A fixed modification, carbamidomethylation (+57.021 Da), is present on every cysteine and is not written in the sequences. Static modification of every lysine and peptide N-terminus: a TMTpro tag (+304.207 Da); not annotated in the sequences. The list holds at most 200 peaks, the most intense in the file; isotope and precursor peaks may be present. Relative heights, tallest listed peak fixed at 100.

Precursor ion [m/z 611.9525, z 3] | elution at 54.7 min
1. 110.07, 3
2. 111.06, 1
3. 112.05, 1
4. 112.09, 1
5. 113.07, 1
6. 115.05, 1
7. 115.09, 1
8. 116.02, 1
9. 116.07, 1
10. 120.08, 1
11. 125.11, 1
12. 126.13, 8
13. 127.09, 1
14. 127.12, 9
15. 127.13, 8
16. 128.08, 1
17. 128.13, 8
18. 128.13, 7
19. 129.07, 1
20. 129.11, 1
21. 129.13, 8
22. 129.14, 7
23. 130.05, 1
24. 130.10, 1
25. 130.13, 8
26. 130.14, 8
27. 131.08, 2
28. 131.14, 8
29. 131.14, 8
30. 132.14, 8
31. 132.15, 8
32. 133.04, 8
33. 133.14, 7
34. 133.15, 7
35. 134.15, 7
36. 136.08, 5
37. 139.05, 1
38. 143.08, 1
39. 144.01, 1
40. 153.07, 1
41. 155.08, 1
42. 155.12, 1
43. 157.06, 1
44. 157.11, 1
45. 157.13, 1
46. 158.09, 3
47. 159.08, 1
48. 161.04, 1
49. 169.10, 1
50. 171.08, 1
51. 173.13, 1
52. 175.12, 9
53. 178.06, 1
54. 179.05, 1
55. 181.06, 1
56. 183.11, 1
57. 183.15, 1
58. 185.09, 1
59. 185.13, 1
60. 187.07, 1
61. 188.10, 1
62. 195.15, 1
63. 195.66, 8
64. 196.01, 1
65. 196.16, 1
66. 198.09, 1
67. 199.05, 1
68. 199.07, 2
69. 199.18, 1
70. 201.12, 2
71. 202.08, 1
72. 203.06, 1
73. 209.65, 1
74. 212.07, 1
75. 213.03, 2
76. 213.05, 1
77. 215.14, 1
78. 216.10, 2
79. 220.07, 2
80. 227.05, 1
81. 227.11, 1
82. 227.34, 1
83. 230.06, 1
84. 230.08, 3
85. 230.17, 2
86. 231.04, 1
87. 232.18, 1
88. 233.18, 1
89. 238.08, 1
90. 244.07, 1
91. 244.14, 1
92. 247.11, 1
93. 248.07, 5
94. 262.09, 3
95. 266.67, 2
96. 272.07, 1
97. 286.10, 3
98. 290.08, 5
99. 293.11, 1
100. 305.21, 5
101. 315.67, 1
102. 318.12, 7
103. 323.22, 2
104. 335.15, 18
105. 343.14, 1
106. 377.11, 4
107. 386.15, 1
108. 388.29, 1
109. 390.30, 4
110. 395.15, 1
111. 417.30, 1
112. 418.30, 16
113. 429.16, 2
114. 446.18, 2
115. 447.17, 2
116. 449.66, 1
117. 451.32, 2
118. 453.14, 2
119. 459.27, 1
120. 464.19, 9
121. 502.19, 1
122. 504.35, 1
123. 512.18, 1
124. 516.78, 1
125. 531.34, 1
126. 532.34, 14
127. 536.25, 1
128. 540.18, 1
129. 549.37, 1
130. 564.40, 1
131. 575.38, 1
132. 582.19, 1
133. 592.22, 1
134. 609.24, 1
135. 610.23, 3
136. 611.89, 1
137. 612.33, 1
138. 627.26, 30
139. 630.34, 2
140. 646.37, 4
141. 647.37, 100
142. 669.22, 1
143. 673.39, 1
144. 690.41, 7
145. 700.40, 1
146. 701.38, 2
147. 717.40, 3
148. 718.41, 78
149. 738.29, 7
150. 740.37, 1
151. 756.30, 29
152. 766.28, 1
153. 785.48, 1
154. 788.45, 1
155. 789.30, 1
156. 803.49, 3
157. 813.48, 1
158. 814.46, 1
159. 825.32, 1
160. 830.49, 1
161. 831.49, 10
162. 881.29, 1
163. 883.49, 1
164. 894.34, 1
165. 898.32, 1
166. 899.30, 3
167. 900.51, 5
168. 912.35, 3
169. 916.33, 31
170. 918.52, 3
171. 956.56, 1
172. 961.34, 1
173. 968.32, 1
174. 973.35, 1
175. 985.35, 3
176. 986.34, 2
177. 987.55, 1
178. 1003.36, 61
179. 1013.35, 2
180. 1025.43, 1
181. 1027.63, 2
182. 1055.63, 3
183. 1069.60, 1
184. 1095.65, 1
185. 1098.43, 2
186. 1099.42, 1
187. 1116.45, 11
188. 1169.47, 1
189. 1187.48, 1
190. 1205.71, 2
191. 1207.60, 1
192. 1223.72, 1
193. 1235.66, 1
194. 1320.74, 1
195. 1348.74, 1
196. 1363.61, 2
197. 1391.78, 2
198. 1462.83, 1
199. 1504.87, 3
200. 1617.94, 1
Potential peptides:
- INDALSCEYECR	high, 99%
Mods: only the fixed ones | Chemical formula: C69[13C]7H121N19[15N]2O27S2 | Mass error: -0.1 ppm | Intensity explained: 85% | Bonds covered: 11 of 11 | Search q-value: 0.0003 | Order not shown by the fragments: none
Identified fragments: {"647.37": "b3", "718.41": "b4", "1003.36": "y7", "916.33": "y6", "627.26": "y4", "756.30": "y5", "335.15": "y2", "418.30": "b1", "532.34": "b2", "1116.45": "y8", "831.49": "b5", "464.19": "y3", "175.12": "y1", "127.12": "tag reporter", "130.14": "tag reporter", "128.13": "tag reporter", "126.13": "tag reporter", "131.14": "tag reporter", "133.04": "immonium C(cam)", "130.13": "tag reporter", "131.14": "tag reporter", "129.13": "tag reporter", "132.15": "tag reporter", "127.13": "tag reporter", "132.14": "tag reporter", "134.15": "tag reporter", "129.14": "tag reporter", "133.14": "tag reporter", "318.12": "y2-NH3", "133.15": "tag reporter", "738.29": "y5-H2O", "128.13": "tag reporter", "690.41": "a4", "248.07": "SC internal", "900.51": "b6-H2O", "290.08": "CE internal", "136.08": "immonium Y", "305.21": "intact tag", "377.11": "SCE internal", "390.30": "a1", "985.35": "y7-H2O", "918.52": "b6", "230.08": "ND internal", "158.09": "y1-NH3", "803.49": "a5", "899.30": "y6-NH3", "262.09": "CE-CO internal", "610.23": "y4-NH3", "986.34": "y7-NH3", "1098.43": "y8-H2O", "453.14": "CEY internal", "446.18": "y3-H2O", "201.12": "LS internal", "630.34": "b3-NH3", "220.07": "SC-CO internal", "447.17": "y3-NH3", "701.38": "b4-NH3", "272.07": "CE-H2O internal", "293.11": "EY internal", "173.13": "LS-CO internal", "112.09": "immonium R-NH3", "582.19": "CEYE internal", "449.66": "y6-H2O++", "157.13": "AL-CO internal", "898.32": "y6-H2O", "609.24": "y4-H2O", "159.08": "DA-CO internal", "1099.42": "y8-NH3", "504.35": "a2", "540.18": "SCEY internal", "230.06": "SC-H2O internal", "187.07": "DA internal", "1187.48": "y9", "1207.60": "b8", "700.40": "b4-H2O", "502.19": "y7++", "814.46": "b5-NH3", "129.11": "immonium R", "183.11": "LS-H2O internal", "1169.47": "y9-H2O", "813.48": "b5-H2O", "157.11": "y1-H2O", "185.13": "AL internal", "202.08": "ND-CO internal"}

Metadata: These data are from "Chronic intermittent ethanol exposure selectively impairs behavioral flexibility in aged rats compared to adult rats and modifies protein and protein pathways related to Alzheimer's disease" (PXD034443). Organism: Rattus norvegicus. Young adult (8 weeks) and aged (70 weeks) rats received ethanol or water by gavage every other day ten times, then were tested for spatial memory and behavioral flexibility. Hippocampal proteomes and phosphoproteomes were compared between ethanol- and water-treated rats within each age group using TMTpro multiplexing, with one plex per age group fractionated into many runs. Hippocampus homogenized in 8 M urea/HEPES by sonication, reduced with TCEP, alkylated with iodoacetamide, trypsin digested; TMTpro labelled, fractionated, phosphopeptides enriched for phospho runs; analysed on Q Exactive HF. Sample details: material: hippocampus; time: young adult (8 weeks old at start); tmt mix: ethanol gavage and water gavage rats; fraction: 15. Enzymatic digestion was performed using trypsin. Acquisition instrument: Q Exactive HF.